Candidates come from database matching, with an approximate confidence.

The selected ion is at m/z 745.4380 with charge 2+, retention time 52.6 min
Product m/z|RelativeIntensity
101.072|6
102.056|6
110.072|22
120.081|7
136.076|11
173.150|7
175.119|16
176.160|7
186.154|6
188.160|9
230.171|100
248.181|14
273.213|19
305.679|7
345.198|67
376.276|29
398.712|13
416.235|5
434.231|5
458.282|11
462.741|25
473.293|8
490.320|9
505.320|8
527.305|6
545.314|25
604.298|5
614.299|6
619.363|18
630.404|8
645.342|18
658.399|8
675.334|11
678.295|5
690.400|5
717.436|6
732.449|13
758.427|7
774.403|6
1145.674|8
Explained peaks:
230.171: whole tag
345.198: b1
376.276: y1
645.342: b4
619.363: y3
732.449: y4
1145.674: y8
505.320: y2
758.427: b5
102.056: imm(E)
101.072: imm(Q)
416.235: b2
Rank 1: [TMT6plex]-N[Deamidated]ATQILNEK[TMT6plex] - very high
Molecular formula: C59[13C]8H114N14[15N]2O21; Calculated mass: 1488.8554 Da; Mass error: +4.1 ppm; Order taken from the database: T3-Q4

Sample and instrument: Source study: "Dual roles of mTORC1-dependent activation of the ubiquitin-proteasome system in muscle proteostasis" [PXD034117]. Sample organism: Mus musculus. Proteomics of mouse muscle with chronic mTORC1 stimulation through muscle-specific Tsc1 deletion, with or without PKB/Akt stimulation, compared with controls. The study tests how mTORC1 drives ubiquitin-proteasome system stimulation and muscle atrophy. The proteins had been digested by trypsin. Data acquired on Q Exactive HF.